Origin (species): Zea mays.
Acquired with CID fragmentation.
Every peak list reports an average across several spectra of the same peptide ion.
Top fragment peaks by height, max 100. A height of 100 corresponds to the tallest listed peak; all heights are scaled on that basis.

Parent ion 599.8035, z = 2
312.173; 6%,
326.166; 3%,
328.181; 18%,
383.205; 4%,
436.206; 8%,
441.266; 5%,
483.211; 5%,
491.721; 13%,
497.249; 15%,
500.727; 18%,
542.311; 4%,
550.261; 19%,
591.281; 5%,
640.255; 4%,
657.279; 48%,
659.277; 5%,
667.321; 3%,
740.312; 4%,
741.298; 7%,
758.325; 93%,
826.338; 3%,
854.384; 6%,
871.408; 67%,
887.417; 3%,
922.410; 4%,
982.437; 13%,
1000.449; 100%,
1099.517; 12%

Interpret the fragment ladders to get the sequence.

The 2+ precursor ion, m/z 599.8035, has neutral mass 1197.592 Da.

y series from the C-terminal end, starting value H2O + H+ (19.018):
y2 312.173: +293.155 = possibly H + R
y3 383.205: +71.032 = A
y4 497.249: +114.044 = N
y ion 657.279: +160.030 = possibly C + G
y ion 758.325: +101.046 = T
y ion 871.408: +113.083 = L/I
y ion 1000.449: +129.041 = E
y ion 1099.517: +99.068 = V
Last y -> MH+ (whole peptide): 99.08 = V

b series from the N-terminal end, starting value H+ (1.007):
b ion 328.181: +327.174 = a stretch that the mass alone does not identify
b ion 441.266: +113.085 = L/I
b ion 542.311: +101.045 = T
b ion 887.417: +345.106 = a stretch that the mass alone does not identify
From: last b ion; to: whole peptide (MH+ - H2O); difference: 293.17 = possibly H + R

Reading, N- to C-terminus: VVELT{160.030}NA{293.155} (unresolved stretches are given as masses). Each L may be isoleucine.

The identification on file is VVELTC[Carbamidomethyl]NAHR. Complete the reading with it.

- C[Carbamidomethyl]: calculated 160.031, observed 160.030
- HR: calculated 293.160, observed 293.155
The peptide's calculated mass is 1197.592 Da.

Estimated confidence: 0.99
Assignments: y2 at 312.173 | b3 at 328.181 | y3 at 383.205 | y7++ at 436.206 | b4 at 441.266 | y8-H2O++ at 491.721 | y4 at 497.249 | y8++ at 500.727 | b5 at 542.311 | y9++ at 550.261 | precursor-NH3++ at 591.281 | y5-NH3 at 640.255 | y5 at 657.279 | y6-H2O at 740.312 | y6-NH3 at 741.298 | y6 at 758.325 | y7-NH3 at 854.384 | y7 at 871.408 | b8 at 887.417 | y8-H2O at 982.437 | y8 at 1000.449 | y9 at 1099.517